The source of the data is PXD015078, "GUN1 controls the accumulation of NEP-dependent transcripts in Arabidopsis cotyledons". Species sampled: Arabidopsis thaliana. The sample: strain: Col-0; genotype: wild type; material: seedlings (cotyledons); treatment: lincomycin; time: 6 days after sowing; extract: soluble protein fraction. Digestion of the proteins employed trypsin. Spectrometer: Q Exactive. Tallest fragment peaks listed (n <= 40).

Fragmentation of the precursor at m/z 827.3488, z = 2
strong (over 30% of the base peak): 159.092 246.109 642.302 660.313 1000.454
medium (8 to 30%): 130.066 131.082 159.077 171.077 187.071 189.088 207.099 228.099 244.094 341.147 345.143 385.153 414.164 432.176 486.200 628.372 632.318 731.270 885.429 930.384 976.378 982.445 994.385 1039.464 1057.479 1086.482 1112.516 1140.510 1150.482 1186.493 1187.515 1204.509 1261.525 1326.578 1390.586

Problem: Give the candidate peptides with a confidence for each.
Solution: ESWTRPGADGM(ox)GEGTS
Confidence: confident, 99%

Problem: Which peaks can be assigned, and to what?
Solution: b5 at 660.313; imm. W at 159.092; b5-H2O at 642.302; b9 at 1000.454; y3-H2O at 246.109; int GT at 159.077; y11 at 994.385; b11 at 1204.509; y11-CH4SO at 930.384; b13-CH4SO at 1326.578; y2 at 207.099; b13 at 1390.586; y5-H2O at 432.176; b8 at 885.429; int AD at 187.071; a2 at 189.088; b3-H2O at 385.153; a5 at 632.318; b10-H2O at 1039.464; b10 at 1057.479; b9-H2O at 982.445; b12 at 1261.525; b11-CH4SO at 1140.510; int GT-CO at 131.082; int PGAD at 341.147; y12 at 1150.482; b11-H2O at 1186.493; y11-H2O at 976.378; y12-CH4SO at 1086.482; int GEGT at 345.143; b4-H2O at 486.200; int GAD at 244.094

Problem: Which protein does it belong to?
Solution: Isocitrate lyase (ICL, P28297), residues 553 to 568; number of other genes with the same peptide: 1.